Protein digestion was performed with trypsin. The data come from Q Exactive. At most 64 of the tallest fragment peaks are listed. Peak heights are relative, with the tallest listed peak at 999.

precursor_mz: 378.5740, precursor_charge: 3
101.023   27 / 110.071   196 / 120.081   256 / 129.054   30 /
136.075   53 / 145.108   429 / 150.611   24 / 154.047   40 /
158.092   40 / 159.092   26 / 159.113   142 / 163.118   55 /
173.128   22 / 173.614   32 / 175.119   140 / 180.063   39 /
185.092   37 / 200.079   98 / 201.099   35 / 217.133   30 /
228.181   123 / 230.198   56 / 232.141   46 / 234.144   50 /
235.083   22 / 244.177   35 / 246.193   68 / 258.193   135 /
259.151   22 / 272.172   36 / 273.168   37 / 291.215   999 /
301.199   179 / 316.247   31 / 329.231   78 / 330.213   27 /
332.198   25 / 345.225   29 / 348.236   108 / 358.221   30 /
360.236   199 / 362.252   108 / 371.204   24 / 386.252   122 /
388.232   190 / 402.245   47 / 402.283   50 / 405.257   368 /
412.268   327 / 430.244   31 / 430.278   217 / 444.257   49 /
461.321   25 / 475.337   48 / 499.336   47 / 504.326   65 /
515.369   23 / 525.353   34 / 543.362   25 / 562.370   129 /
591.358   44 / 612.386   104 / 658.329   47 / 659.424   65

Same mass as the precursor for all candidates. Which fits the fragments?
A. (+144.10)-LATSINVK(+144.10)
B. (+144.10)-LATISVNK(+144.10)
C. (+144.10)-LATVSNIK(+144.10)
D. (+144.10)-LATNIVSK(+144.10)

B, (+144.10)-LATISVNK(+144.10). The b and y ion matches total 5 for A, 8 for B, 4 for C and 4 for D.

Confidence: near certain
Identified fragments: 291.22 (y_1) | 145.11 (tag ion) | 405.26 (y_2) | 412.27 (b_3-H2O) | 430.28 (b_3) | 388.23 (y_2-NH3) | 258.19 (b_1) | 612.39 (b_5-H2O) | 329.23 (b_2) | 504.33 (y_3) | 230.20 (a_1) | 402.28 (a_3) | 591.36 (y_4) | 525.35 (b_4-H2O) | 543.36 (b_4) | 515.37 (a_4)